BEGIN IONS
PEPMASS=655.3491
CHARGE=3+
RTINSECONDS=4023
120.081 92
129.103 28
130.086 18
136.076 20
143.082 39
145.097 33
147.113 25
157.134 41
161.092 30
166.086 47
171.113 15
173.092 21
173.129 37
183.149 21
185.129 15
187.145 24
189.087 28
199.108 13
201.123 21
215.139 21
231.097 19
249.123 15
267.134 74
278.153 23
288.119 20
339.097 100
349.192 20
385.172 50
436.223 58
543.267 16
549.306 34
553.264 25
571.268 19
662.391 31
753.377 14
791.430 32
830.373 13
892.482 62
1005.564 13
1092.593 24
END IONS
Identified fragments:
ion	m/z
y1	147.113
y2	278.153
y3	349.192
y4	436.223
y5	549.306
y6	662.391
y7	791.430
y8	892.482
y9	1005.564
y10	1092.593
b2	189.087
y1-H2O	129.103
y1-NH3	130.086
a2	161.092
internal TGE	288.119
internal PTGE	385.172
internal PTGESV	571.268
Candidate: STPTGESVISITELISAMK, 99%
PTMs: none; Chemical formula: C84H146N20O31S; Calculated mass: 1963.0184 Da; Error: +3.6 ppm; Matched intensity: 41%; Cleavages seen: 11 of 18; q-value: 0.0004; Protein match: Mitochondrial proton/calcium exchanger protein (Letm1, Q9Z2I0); Location: 639-657; Taxon: Mus musculus; Observed mass: 1963.025 Da; Termini: one end was not made by the enzyme; Order not shown by the fragments: S1-T2, P3-I9

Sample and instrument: Sample organism: Mus musculus. Conditions of this sample: material: kidney mitochondrial membranes; genotype: wild type; health: healthy; time: age 4-5 weeks. Peptides were produced with trypsin as the protease. MS2 spectra: HCD, acquired on Q Exactive HF.